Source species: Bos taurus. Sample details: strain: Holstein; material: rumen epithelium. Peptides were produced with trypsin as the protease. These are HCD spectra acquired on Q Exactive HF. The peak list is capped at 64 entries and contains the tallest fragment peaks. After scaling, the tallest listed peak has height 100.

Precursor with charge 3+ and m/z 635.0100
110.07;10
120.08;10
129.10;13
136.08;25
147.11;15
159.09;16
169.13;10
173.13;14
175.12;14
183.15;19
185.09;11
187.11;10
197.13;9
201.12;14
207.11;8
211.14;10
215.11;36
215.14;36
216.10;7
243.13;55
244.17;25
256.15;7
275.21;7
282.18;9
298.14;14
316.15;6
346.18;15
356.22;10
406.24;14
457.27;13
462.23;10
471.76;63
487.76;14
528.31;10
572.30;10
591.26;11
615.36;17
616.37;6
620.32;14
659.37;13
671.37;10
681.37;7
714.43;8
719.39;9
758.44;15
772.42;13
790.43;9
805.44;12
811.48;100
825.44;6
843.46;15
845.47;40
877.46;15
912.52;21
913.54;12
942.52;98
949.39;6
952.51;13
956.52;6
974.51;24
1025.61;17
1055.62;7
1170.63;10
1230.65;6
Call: VTYVPIAGGAPSAVTVDGTK
Match confidence: 90%
Calculated monoisotopic mass: 1902.0098 Da; Error: -0.9 ppm; Matched intensity: 17%; Bond coverage: 7 of 19; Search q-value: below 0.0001; Source protein: Tenascin (TNC, F1MRZ6); Residues whose order the peaks leave open: V1-T2, Y3-A10, T15-T19
Peak assignments: 129.10 y1-H2O | 136.08 Y immonium | 147.11 y1 | 173.13 a2 | 201.12 b2 | 346.18 b3-H2O | 487.76 y10(2+) | 620.32 y6 | 719.39 y7 | 772.42 y8-H2O | 790.43 y8 | 877.46 y9 | 974.51 y10
Further peaks fit a co-eluting peptide: VDLPSVNLSTPK/2 at m/z 635.35, with 659.37 y6 | 758.44 y7 | 845.47 y8 | 942.52 y9 | 1170.63 y11